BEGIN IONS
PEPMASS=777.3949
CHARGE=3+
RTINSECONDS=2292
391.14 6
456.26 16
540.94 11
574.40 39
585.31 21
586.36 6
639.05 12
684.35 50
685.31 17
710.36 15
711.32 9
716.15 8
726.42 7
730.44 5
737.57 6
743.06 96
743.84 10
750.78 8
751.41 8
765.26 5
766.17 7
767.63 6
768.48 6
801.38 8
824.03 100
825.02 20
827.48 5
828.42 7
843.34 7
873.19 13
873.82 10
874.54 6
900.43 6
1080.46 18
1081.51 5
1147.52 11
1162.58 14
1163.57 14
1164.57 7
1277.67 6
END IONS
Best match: LEGTVDWVFDGEANIVEPIAR (confidence 0.90)
Modifications: none | Molecular formula: C105H160N26O34 | Calculated monoisotopic mass: 2329.1590 Da | Precursor error: +1.6 ppm | Explained intensity: 43% | Neutral mass: 2329.163 Da | Residues the ladder does not order: L1-W7, F9-D10, G11-A13, N14-I15, P18-R21
Ion assignments: 456.26 y4, 585.31 y5, 586.36 y5 isotope, 684.35 y6, 685.31 y6 isotope, 710.36 b13++, 765.26 y14++, 801.38 b7, 824.03 b15++, 873.19 b16++, 900.43 b8, 1162.58 b10

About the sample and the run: In terms of species, the sample is from Eubacterium limosum. Recorded for this sample: strain: ATCC 8486; genome: CP019962.1; material: cells; treatment: gamma-butyrobetaine as growth substrate; dose: 50 mM; medium: defined anaerobic low salt medium. The enzyme used for digestion was trypsin. Data were collected on Orbitrap Fusion. The fragment scans are low resolution (about ±0.5 m/z).